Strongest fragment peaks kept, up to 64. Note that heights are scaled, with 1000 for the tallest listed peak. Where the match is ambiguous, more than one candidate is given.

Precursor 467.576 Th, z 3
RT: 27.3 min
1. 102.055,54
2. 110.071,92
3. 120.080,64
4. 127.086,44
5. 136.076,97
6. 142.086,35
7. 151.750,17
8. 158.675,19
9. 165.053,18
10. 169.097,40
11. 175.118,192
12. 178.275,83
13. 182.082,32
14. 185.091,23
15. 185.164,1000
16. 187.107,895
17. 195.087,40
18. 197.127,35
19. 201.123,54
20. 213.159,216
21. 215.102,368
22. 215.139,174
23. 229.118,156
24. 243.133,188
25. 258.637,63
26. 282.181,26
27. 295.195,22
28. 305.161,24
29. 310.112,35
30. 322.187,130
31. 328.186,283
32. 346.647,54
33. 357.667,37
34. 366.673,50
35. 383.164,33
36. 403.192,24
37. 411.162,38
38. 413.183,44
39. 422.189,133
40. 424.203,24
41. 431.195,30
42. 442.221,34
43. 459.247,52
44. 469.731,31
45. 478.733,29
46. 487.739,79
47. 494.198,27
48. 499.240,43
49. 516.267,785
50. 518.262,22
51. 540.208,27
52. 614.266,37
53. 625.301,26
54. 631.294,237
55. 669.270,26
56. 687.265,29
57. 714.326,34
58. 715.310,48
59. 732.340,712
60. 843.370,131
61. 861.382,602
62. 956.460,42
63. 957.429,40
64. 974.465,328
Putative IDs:
1. VIDVLETDGHFR | 0.99
Modified residues: none
Chemical formula: C62H97N17O20
Monoisotopic mass: 1399.7096 Da
Matched intensity: 89%
Bonds covered: 10 of 11
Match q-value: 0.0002
Stretches of unproven order: V1-I2
Fragment ions:
1. 102.055,54 Imm-E
2. 110.071,92 Imm-H
3. 120.080,64 Imm-F
4. 127.086,44 ?
5. 136.076,97 ?
6. 142.086,35 ?
7. 151.750,17 ?
8. 158.675,19 ?
9. 165.053,18 ?
10. 169.097,40 ?
11. 175.118,192 y1
12. 178.275,83 ?
13. 182.082,32 ?
14. 185.091,23 ?
15. 185.164,1000 a2
16. 187.107,895 int DV-CO
17. 195.087,40 int GH
18. 197.127,35 ?
19. 201.123,54 int ID-CO
20. 213.159,216 b2
21. 215.102,368 int DV
22. 215.139,174 int LE-CO
23. 229.118,156 int ID
24. 243.133,188 int LE
25. 258.637,63 y4^2
26. 282.181,26 ?
27. 295.195,22 ?
28. 305.161,24 y2-NH3
29. 310.112,35 int DGH
30. 322.187,130 y2
31. 328.186,283 b3
32. 346.647,54 ?
33. 357.667,37 y6-H2O^2
34. 366.673,50 y6^2
35. 383.164,33 ?
36. 403.192,24 ?
37. 411.162,38 int TDGH
38. 413.183,44 ?
39. 422.189,133 y7-H2O^2
40. 424.203,24 ?
41. 431.195,30 y7^2
42. 442.221,34 y3-NH3
43. 459.247,52 y3
44. 469.731,31 ?
45. 478.733,29 y8-H2O^2
46. 487.739,79 y8^2
47. 494.198,27 ?
48. 499.240,43 y4-NH3
49. 516.267,785 y4
50. 518.262,22 ?
51. 540.208,27 ?
52. 614.266,37 y5-NH3
53. 625.301,26 ?
54. 631.294,237 y5
55. 669.270,26 ?
56. 687.265,29 ?
57. 714.326,34 y6-H2O
58. 715.310,48 y6-NH3
59. 732.340,712 y6
60. 843.370,131 y7-H2O
61. 861.382,602 y7
62. 956.460,42 y8-H2O
63. 957.429,40 ?
64. 974.465,328 y8

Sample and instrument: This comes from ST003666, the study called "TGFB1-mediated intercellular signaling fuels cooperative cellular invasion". The analysed material came from Homo sapiens. Recorded for this sample: material: conditioned medium; strain: follower subpopulation. The sample was digested using trypsin. Data were collected with HCD fragmentation on Thermo Orbitrap Fusion Lumos Tribrid.